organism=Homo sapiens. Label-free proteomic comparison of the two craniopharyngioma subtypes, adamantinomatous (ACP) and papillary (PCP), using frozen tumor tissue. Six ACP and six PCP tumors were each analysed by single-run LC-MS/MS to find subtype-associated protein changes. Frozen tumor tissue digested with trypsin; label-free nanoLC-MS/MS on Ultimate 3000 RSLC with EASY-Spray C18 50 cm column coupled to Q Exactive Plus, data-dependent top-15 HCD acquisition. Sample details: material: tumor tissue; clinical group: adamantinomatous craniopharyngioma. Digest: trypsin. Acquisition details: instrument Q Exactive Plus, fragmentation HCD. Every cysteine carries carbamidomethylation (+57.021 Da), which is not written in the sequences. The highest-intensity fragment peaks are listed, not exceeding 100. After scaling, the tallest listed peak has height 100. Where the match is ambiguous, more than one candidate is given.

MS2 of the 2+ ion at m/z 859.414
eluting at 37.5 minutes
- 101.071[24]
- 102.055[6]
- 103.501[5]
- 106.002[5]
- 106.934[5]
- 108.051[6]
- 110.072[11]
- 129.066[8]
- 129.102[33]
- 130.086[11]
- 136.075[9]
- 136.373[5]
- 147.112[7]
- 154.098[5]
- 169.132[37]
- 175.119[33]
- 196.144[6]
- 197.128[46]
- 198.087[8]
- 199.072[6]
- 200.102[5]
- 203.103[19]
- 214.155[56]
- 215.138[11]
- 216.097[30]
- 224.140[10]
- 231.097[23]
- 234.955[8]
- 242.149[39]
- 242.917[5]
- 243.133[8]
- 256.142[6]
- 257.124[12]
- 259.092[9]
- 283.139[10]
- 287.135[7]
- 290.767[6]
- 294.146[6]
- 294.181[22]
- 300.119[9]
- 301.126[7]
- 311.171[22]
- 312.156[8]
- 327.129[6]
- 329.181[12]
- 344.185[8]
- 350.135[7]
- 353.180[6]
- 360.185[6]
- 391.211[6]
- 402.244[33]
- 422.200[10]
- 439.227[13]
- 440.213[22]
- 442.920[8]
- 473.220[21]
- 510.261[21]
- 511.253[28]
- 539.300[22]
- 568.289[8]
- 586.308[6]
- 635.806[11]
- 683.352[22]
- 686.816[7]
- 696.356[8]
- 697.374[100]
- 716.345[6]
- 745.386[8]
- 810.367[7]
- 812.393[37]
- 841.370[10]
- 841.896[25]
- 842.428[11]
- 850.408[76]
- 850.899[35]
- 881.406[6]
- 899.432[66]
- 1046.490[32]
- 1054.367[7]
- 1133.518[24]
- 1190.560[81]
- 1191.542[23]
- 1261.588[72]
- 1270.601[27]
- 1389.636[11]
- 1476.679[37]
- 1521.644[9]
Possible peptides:
  QLSQAGSFSDGTHGGLR (very strong)
Modifications: none
Molecular formula: C71H112N24O26
Monoisotopic mass: 1716.8180 Da
Explained intensity: 63%
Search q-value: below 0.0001
Measured neutral mass: 1716.813 Da
Order not shown by the fragments: Q1-L2, G11-T12, G14-L16
Labelled peaks:
- 101.07: a1
- 110.07: imm H
- 129.07: internal-AG
- 175.12: y1
- 198.09: internal-SQ-H2O
- 200.10: internal-QA
- 214.16: a2
- 216.10: internal-SQ
- 224.14: b2-H2O
- 242.15: b2
- 257.12: internal-QAG
- 287.14: internal-SQA
- 311.17: b3-H2O
- 312.16: b3-NH3
- 329.18: b3
- 350.14: internal-FSD
- 402.24: y4
- 439.23: b4-H2O
- 440.21: b4-NH3
- 510.26: b5-H2O
- 511.25: b5-NH3
- 539.30: y5
- 686.82: y14-NH3²⁺
- 697.37: y7
- 812.39: y8
- 850.41: precursor-H2O²⁺
- 850.90: precursor-NH3²⁺
- 881.41: y9-H2O
- 899.43: y9
- 1046.49: y10
- 1133.52: y11
- 1190.56: y12
- 1261.59: y13
- 1389.64: y14
- 1476.68: y15